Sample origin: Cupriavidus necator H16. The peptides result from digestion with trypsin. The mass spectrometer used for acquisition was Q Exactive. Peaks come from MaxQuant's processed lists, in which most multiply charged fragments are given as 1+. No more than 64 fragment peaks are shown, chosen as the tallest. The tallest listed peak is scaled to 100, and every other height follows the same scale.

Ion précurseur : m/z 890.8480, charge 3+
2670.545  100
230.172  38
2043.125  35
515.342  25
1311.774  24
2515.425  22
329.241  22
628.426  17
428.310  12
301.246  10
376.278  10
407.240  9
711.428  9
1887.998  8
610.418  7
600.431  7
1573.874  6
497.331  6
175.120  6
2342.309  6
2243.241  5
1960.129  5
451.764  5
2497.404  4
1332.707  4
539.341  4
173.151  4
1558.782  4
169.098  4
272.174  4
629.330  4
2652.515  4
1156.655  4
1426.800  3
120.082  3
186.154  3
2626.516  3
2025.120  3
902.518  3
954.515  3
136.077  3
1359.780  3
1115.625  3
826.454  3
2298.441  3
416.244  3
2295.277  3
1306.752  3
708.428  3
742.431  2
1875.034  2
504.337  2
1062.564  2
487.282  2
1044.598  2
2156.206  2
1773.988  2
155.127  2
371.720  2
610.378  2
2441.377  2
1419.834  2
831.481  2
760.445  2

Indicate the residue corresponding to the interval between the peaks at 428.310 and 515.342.
Gap of 87.032 observed, consistent with residue mass 87.032 for serine (S).

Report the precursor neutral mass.
Applying (m/z − 1.00728) × 3 yields 2669.522 Da.

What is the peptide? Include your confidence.
1. (tmt)-VVSIPATTVFDK(tmt)QDTAYK(tmt) [99%]

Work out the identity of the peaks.
2670.545 = precursor; 230.172 = tag ion; 2043.125 = y14; 515.342 = b3; 1311.774 = y7; 329.241 = b1; 628.426 = b4; 428.310 = b2; 301.246 = a1; 376.278 = y1; 711.428 = y4; 610.418 = b4-H2O; 600.431 = a4; 1573.874 = y9; 497.331 = b3-H2O; 2342.309 = y17; 2243.241 = y16; 1960.129 = b14; 539.341 = y2; 169.098 = internal PA; 1426.800 = y8; 120.082 = immonium F; 2025.120 = y14-H2O; 954.515 = y6; 136.077 = immonium Y; 1359.780 = b11; 826.454 = y5; 2295.277 = b17; 1875.034 = y12; 2156.206 = y15; 1773.988 = y11; 610.378 = y3

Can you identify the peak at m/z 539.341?
The ion y2 gives the peak at m/z 539.341; it corresponds to the last 2 residues (YK), charge 1+.

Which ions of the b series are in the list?
b1, b2, b3, b4, b11, b14 and b17.

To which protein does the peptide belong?
Transketolase (tktA, Q0K6Z9), residues 596 to 613.

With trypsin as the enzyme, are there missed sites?
Count: 1. Location: after K12.